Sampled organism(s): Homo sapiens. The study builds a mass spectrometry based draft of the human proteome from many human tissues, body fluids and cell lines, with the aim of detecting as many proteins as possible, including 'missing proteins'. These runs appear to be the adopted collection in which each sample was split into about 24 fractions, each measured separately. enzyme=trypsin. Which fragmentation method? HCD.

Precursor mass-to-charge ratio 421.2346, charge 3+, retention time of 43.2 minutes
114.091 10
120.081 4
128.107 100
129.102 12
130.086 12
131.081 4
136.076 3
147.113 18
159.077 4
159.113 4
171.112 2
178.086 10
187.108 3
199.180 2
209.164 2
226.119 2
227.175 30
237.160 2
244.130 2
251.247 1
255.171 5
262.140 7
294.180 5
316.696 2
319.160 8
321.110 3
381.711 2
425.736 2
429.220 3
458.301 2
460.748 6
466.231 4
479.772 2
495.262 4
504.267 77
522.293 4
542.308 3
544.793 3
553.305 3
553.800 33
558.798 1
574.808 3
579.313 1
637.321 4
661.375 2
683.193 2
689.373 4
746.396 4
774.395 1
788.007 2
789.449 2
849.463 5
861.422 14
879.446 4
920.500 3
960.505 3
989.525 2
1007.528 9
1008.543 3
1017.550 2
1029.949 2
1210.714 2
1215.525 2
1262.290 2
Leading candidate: [+42.0106]-LVSANRLFGDK
Chance of being right: 0.99
Next best: none
Modifications: acetylation on the N-terminus
Molecular formula: C56H92N16O17
Calculated monoisotopic mass: 1260.6826 Da
Intensity explained: 75%
Cleavages seen: 9 of 10
Protein match: Antithrombin-III (SERPINC1, P01008)
Residues: 172-182
Measured neutral mass: 1260.682 Da
What each peak is:
147.11 y1
262.14 y2
319.16 y3
466.23 y4
579.31 y5
849.46 y7
920.50 y8
460.75 y8(2+)
1007.53 y9
504.27 y9(2+)
553.80 y10(2+)
255.17 b2
129.10 y1-18
130.09 y1-17
244.13 y2-18
989.53 y9-18
495.26 y9-18(2+)
544.79 y10-18(2+)
237.16 b2-18
128.11 a1
227.18 a2
131.08 internal SA-28
159.08 internal SA
159.11 internal VS-28
187.11 internal VS
429.22 internal SANR
120.08 imm. F